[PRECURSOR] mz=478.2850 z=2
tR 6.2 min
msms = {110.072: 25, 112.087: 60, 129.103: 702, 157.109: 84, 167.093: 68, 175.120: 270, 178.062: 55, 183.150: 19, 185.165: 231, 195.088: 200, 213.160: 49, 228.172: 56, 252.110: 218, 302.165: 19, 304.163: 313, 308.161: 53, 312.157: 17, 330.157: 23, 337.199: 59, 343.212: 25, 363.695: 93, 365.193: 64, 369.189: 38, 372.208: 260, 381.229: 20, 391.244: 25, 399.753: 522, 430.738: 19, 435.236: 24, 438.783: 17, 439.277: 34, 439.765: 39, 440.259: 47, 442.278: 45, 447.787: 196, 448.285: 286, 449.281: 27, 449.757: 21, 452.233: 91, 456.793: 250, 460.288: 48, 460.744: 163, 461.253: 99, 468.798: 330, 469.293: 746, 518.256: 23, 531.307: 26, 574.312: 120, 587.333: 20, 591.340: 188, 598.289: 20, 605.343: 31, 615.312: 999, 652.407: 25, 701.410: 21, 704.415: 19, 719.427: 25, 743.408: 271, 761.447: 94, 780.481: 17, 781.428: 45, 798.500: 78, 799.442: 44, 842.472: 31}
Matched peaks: 615.312: y5, 304.163: y2, 743.408: y6, 175.120: y1, 372.208: y6(2+), 185.165: a2, 363.695: y6-NH3(2+), 157.109: y1-H2O, 112.087: imm. R-NH3, 308.161: y5(2+), 213.160: b2, 842.472: y7, 652.407: b6, 518.256: y4, 598.289: y5-NH3, 312.157: internal PVD
Best match: LVKPVDER
Confidence in the match: 99%
Intensity explained: 34%; Bond coverage: 6 of 7; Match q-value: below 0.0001; Protein match: Phenazine biosynthesis PhzF protein (DEACI_2613, A0A8S0W8R7); Taxon: Acididesulfobacillus acetoxydans
Likely co-fragmented peptide: GHGIPYRR, charge 2, m/z 478.27; its peaks: 195.088: b2, 252.110: b3, 365.193: b4, 591.340: y4, 761.447: y6

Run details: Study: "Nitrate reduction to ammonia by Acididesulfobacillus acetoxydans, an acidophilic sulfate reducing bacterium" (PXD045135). The analysed material came from Acididesulfobacillus acetoxydans. Sample conditions: strain: DSM 29876; material: cells; medium: anoxic basal medium with glycerol and yeast extract; time: mid-exponential phase; treatment: nitrate as electron acceptor (20 mM nitrate). Digestion was done with trypsin. Mass spectrometer: Orbitrap Exploris 480. Fragmentation method: HCD.